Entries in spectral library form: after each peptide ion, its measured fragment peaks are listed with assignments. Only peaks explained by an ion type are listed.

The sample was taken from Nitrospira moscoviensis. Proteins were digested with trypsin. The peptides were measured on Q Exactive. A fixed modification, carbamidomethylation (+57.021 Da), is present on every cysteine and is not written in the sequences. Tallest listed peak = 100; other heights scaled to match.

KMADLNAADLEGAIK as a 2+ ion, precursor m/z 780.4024
129.102,100% <y1-18>
130.085,22% <y1-17>
147.112,31% <y1>
260.196,11% <y2>
300.153,6% <int(ADL)>
388.253,17% <y4>
446.207,9% <b4>
630.383,10% <y6>
745.404,10% <y7>
816.443,7% <y8>
887.484,8% <y9>
930.425,10% <b9>
1001.521,8% <y10>
1229.607,8% <b12>
1300.660,14% <y13>
ID confidence: 99%